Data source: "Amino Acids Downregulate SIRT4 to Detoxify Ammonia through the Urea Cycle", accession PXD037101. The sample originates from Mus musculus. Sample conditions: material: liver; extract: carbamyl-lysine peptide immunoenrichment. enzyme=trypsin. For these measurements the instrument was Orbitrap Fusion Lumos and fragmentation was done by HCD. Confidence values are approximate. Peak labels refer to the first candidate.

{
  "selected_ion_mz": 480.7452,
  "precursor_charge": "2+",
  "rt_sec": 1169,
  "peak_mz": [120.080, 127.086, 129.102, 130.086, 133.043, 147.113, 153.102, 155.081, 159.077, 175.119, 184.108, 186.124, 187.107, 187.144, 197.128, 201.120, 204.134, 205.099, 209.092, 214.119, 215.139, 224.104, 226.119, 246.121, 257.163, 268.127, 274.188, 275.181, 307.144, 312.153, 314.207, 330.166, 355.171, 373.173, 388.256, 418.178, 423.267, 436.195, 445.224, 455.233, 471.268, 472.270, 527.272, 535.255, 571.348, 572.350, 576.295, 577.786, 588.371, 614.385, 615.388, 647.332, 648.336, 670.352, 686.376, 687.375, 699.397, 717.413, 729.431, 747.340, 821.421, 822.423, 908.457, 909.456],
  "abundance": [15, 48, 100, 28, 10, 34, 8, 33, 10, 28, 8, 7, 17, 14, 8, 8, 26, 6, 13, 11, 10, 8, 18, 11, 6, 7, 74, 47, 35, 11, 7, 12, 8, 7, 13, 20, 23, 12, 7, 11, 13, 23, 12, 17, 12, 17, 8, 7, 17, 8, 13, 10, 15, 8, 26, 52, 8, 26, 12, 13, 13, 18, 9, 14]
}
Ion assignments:
mz,ion
129.102,y1-H2O
130.086,y1-NH3
133.043,imm. C(cam)
147.113,y1
184.108,a3
268.127,y4++
307.144,y2
418.178,y3-H2O
445.224,y8++
535.255,y4
648.336,y5
Candidate: AGT[Dehydrated]TLVEC[Carbamidomethyl]K [unlikely]; or AGTT[Dehydrated]LVEC[Carbamidomethyl]K [unlikely]
The peaks do not settle the modification site.
Measured neutral mass: 959.476 Da